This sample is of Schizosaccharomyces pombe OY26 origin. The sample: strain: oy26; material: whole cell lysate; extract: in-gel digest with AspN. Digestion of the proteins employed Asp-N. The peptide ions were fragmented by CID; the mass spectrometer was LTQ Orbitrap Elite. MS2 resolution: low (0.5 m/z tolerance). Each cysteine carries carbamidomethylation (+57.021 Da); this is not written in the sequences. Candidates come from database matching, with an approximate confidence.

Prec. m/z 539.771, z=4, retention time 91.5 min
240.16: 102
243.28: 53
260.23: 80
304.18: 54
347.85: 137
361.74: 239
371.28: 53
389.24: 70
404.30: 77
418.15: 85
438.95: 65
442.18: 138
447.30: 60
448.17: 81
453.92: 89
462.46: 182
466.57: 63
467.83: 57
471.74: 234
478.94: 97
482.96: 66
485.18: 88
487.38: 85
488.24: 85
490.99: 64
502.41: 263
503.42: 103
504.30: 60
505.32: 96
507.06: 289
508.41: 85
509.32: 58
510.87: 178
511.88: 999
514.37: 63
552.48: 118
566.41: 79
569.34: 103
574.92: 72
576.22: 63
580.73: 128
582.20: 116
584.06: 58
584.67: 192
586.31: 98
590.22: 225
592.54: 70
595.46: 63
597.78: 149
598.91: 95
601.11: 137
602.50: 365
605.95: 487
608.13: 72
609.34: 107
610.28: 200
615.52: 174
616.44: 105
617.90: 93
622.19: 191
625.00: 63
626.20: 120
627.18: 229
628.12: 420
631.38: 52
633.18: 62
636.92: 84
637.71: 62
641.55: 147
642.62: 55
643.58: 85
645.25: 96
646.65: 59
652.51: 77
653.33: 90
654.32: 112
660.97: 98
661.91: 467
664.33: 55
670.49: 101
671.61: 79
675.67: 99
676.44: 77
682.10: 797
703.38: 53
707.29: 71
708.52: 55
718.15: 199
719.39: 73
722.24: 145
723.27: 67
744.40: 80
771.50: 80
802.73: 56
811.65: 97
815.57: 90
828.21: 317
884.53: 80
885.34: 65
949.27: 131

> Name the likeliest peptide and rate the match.
DCHTAHIACKFAELIEKI
Estimated probability: 99%

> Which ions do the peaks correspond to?
ion	m/z
y2	260.23
b6²⁺	361.74
y3-H2O	371.28
y3	389.24
b8²⁺	453.92
y4	502.41
y4+i	503.42
b4	514.37
b10²⁺	597.78
y5	615.52
y10²⁺	626.20
y16³⁺	628.12
y12²⁺	718.15
b6	722.24
b6+i	723.27
y6	744.40
b13²⁺	771.50
y7	815.57
b14²⁺	828.21
b15²⁺	884.53
b16²⁺	949.27

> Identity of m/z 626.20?
You are looking at y10²⁺ at m/z 626.20, which corresponds to the last 10 residues (CKFAELIEKI), charge 2+.

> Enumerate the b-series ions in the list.
b4, b6, b8, b10, b13, b14, b15 and b16.

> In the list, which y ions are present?
y2, y3, y4, y5, y6, y7, y10, y12 and y16.

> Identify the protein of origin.
Elongation factor 1-alpha-A (tef101, P0CT53), residues 360 to 377; it is shared, with other genes numbering 1.